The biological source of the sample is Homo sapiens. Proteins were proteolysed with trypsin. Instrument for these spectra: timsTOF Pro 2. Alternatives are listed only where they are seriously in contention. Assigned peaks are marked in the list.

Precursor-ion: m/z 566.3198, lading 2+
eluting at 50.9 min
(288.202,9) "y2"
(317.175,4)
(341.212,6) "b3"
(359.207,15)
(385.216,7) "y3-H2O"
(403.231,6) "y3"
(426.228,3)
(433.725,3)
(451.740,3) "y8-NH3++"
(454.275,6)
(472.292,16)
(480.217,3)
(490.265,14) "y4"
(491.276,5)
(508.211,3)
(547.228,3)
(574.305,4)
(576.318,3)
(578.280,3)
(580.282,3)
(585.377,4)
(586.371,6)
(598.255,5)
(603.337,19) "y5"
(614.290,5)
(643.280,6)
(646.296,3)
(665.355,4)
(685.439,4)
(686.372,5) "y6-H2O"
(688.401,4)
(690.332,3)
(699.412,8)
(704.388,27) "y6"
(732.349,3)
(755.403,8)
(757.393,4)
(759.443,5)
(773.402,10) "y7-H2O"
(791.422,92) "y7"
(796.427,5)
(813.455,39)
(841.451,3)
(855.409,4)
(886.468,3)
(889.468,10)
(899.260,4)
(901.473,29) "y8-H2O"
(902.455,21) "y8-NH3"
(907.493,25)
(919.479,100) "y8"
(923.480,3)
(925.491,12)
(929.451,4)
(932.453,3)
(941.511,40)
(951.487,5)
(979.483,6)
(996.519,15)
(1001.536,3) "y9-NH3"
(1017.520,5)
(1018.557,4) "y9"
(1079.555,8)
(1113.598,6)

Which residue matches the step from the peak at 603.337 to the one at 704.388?
The step is 101.051; threonine (T) has residue mass 101.048 and matches it.

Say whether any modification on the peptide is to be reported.
Nope.

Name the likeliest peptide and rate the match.
LVQSTLSDLR
ID confidence: 0.99
Runners-up: none

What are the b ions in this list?
b3.

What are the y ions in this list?
y2, y3, y4, y5, y6, y7, y8 and y9.

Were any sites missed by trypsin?
Missed cleavages: none.

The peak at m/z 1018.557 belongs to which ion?
m/z 1018.557 represents y9, namely the last 9 residues (VQSTLSDLR), charge 1+.